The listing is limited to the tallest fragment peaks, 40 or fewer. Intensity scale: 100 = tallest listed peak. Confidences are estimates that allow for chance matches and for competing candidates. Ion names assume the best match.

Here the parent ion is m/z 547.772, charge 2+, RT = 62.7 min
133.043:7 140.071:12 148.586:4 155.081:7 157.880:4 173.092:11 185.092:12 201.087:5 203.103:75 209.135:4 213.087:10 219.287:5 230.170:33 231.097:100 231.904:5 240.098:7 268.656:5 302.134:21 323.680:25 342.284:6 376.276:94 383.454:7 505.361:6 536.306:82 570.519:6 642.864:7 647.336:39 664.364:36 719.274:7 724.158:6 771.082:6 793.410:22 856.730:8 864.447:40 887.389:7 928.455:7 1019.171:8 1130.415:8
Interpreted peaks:
376.276	y1+
536.306	y2+
664.364	y3+
793.410	y4+
864.447	y5+
231.097	b2+
302.134	b3+
647.336	y3-NH3+
213.087	b2-H2O+
203.103	a2+
173.092	internal EA-CO
201.087	internal EA
133.043	imm C(cam)
230.170	cleaved tag
Match: TEAEQC(cam)K(tmt)
Estimated confidence: very strong, 99%
Modifications: carbamidomethylation on C6 and a TMT 6/10/11-plex tag on K7 | Chemical formula: C41[13C]4H76N11[15N]O17S | Share of listed intensity explained: 76% | Backbone bonds with an ion: 5 of 6 | Protein match: U5 small nuclear ribonucleoprotein 200 kDa helicase (SNRNP200, O75643) | Location: 764-770 | Species: Homo sapiens | Neutral mass: 1093.529 Da | Order not shown by the fragments: T1-E2

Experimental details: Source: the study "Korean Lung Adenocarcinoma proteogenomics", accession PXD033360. Derived from Homo sapiens. Cleavage enzyme: trypsin. Instrument and fragmentation method: Q Exactive, HCD.